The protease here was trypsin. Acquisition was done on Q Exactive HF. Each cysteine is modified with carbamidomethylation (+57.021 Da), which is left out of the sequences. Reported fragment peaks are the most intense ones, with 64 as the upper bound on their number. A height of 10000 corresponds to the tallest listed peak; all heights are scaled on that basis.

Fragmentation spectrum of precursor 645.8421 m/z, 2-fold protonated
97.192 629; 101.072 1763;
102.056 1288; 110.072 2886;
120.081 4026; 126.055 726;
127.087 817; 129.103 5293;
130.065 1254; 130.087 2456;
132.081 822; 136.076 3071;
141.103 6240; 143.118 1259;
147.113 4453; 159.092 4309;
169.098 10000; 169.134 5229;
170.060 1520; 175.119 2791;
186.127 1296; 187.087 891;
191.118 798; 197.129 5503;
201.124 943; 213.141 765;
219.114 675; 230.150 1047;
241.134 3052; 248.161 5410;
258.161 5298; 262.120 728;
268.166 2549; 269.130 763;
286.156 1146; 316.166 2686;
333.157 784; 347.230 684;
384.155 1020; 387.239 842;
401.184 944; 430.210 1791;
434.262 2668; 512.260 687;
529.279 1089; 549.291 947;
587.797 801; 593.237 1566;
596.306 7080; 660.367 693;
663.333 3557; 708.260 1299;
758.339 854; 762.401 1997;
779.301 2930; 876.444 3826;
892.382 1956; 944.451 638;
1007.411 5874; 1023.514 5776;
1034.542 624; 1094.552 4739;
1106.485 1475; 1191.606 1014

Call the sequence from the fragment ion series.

The precursor ion at m/z 645.8421 carries charge 2+, so its neutral mass is 1289.670 Da.

y fragments, read from the C-terminus, starting with one water and one proton (19.018):
y1 147.113: +128.095 = K
y2 248.161: +101.048 = T
y3 347.230: +99.069 = V
y4 434.262: +87.032 = S
y5 549.291: +115.029 = D
y6 663.333: +114.042 = N
y7 762.401: +99.068 = V
y8 876.444: +114.043 = N
y9 1023.514: +147.070 = F
y10 1094.552: +71.038 = A
y11 1191.606: +97.054 = P
Delta (MH+ - last y): 99.07 = V

Here is the b series, read from the N-terminus and starting from a proton (1.007):
b2 197.129: +196.122 = possibly P + V
b3 268.166: +71.037 = A
b5 529.279: +261.113 = possibly F + N
b? 944.451: +415.172 = residues not identified by this step
Gap between the last b ion and the whole peptide (MH+, less water): 328.22 = residues not identified by this step

Assigned peptide VPAFNVNDSVTK, theoretical mass 1289.662 Da.

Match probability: 99%
Fragment ions:
120.081 → immonium F
129.103 → y1-H2O
130.087 → y1-NH3
141.103 → internal PA-CO
147.113 → y1
169.098 → internal PA
169.134 → a2
191.118 → internal AF-CO
197.129 → b2
201.124 → internal VT
219.114 → internal AF
230.150 → y2-H2O
248.161 → y2
262.120 → internal FN
268.166 → b3
316.166 → internal PAF
333.157 → internal AFN
347.230 → y3
430.210 → y8-NH3^2
434.262 → y4
512.260 → y9^2
529.279 → b5
549.291 → y5
587.797 → y11-NH3^2
596.306 → y11^2
663.333 → y6
762.401 → y7
876.444 → y8
944.451 → b9
1023.514 → y9
1094.552 → y10
1191.606 → y11